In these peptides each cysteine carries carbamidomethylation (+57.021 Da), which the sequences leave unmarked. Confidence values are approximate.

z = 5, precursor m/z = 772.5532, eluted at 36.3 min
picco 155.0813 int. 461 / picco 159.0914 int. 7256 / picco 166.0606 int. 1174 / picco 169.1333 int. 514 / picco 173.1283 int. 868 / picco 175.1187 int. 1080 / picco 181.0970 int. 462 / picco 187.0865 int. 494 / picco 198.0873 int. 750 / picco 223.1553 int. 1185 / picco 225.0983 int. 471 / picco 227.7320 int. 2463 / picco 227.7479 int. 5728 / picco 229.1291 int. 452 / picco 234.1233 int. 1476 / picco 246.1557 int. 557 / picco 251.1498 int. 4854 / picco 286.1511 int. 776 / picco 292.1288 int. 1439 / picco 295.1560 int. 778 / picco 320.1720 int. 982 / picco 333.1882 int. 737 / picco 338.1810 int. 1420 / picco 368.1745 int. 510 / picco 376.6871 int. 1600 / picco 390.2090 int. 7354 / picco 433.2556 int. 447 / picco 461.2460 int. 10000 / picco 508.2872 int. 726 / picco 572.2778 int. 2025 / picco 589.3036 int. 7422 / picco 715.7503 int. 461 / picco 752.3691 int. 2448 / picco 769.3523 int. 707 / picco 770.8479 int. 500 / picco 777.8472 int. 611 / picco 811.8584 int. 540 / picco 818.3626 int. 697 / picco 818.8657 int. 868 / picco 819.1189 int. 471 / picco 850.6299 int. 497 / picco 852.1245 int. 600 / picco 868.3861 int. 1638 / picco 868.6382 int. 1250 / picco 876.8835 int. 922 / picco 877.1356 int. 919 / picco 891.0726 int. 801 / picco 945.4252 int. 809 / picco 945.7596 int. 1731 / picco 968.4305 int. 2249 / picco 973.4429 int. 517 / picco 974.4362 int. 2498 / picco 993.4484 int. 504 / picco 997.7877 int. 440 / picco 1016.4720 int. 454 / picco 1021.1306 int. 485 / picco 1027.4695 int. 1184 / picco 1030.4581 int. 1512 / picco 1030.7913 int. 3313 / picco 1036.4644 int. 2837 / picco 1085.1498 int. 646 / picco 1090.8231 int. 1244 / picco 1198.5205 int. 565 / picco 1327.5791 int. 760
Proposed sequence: LHSLGPEDEGIYHCAPSAWVQHADYSWYQAGSAR (0.90)
Chemical formula: C172H240N48O53S; Theoretical neutral mass: 3857.7281 Da; Matched intensity: 65%; Bond coverage: 13 of 33; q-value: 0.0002; Order not fixed by the main ion series: L1-H2, L4-G5, P6-D24
Interpreted peaks:
picco 155.0813 int. 461 = internal GP / picco 159.0914 int. 7256 = Imm-W / picco 166.0606 int. 1174 = ? / picco 169.1333 int. 514 = ? / picco 173.1283 int. 868 = ? / picco 175.1187 int. 1080 = y1 / picco 181.0970 int. 462 = ? / picco 187.0865 int. 494 = ? / picco 198.0873 int. 750 = ? / picco 223.1553 int. 1185 = a2 / picco 225.0983 int. 471 = internal HS / picco 227.7320 int. 2463 = ? / picco 227.7479 int. 5728 = ? / picco 229.1291 int. 452 = y2-NH3 / picco 234.1233 int. 1476 = ? / picco 246.1557 int. 557 = y2 / picco 251.1498 int. 4854 = b2 / picco 286.1511 int. 776 = y6-H2O^2+ / picco 292.1288 int. 1439 = internal YQ / picco 295.1560 int. 778 = y6^2+ / picco 320.1720 int. 982 = b3-H2O / picco 333.1882 int. 737 = y3 / picco 338.1810 int. 1420 = b3 / picco 368.1745 int. 510 = y7-NH3^2+ / picco 376.6871 int. 1600 = y7^2+ / picco 390.2090 int. 7354 = y4 / picco 433.2556 int. 447 = b4-H2O / picco 461.2460 int. 10000 = y5 / picco 508.2872 int. 726 = b5 / picco 572.2778 int. 2025 = y6-NH3 / picco 589.3036 int. 7422 = y6 / picco 715.7503 int. 461 = ? / picco 752.3691 int. 2448 = y7 / picco 769.3523 int. 707 = ? / picco 770.8479 int. 500 = ? / picco 777.8472 int. 611 = ? / picco 811.8584 int. 540 = y14-NH3^2+ / picco 818.3626 int. 697 = ? / picco 818.8657 int. 868 = ? / picco 819.1189 int. 471 = ? / picco 850.6299 int. 497 = ? / picco 852.1245 int. 600 = ? / picco 868.3861 int. 1638 = ? / picco 868.6382 int. 1250 = ? / picco 876.8835 int. 922 = ? / picco 877.1356 int. 919 = ? / picco 891.0726 int. 801 = b24^3+ / picco 945.4252 int. 809 = b25^3+ / picco 945.7596 int. 1731 = b25^3+ iso1 / picco 968.4305 int. 2249 = ? / picco 973.4429 int. 517 = ? / picco 974.4362 int. 2498 = b26^3+ / picco 993.4484 int. 504 = ? / picco 997.7877 int. 440 = ? / picco 1016.4720 int. 454 = ? / picco 1021.1306 int. 485 = ? / picco 1027.4695 int. 1184 = ? / picco 1030.4581 int. 1512 = ? / picco 1030.7913 int. 3313 = ? / picco 1036.4644 int. 2837 = b27^3+ / picco 1085.1498 int. 646 = ? / picco 1090.8231 int. 1244 = b28^3+ / picco 1198.5205 int. 565 = ? / picco 1327.5791 int. 760 = b24-NH3^2+

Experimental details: Proteins were digested with trypsin. The spectra were recorded with HCD fragmentation.